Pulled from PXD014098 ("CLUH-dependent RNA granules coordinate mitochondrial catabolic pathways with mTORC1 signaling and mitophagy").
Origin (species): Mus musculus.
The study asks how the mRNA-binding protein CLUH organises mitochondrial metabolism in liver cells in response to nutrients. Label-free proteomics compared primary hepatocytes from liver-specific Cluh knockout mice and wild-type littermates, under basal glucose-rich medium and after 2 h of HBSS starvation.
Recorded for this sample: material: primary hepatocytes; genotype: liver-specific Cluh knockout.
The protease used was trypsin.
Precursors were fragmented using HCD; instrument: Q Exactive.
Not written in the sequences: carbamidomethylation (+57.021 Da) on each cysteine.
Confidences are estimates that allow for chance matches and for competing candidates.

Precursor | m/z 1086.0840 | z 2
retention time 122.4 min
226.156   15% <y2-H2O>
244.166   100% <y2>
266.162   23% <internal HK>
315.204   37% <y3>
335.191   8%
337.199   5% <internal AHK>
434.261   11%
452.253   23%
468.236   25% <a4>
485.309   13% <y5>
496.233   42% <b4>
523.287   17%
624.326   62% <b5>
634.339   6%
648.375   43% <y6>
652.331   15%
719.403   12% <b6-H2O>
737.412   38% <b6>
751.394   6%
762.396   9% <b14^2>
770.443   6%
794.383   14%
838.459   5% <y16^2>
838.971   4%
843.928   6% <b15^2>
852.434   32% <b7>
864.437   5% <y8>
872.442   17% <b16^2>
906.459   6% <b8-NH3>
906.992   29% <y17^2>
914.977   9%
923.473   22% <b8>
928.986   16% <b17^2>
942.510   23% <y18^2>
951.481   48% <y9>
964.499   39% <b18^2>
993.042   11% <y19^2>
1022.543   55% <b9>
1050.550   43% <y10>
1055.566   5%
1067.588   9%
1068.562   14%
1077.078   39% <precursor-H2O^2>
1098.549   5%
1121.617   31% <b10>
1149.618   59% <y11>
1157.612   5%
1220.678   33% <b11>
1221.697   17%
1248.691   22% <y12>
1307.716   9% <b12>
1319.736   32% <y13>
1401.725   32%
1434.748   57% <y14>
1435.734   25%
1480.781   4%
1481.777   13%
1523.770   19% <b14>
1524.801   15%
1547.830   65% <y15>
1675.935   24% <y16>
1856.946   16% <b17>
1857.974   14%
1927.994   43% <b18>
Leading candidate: WTAHKLDAVVVSTDYGLAPK 99%
Modified residues: none
Formula: C100H155N25O29
Error: +5.2 ppm
Share of listed intensity explained: 82%
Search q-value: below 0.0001
Species: Mus musculus
Residues whose order the peaks leave open: T13-D14, P19-K20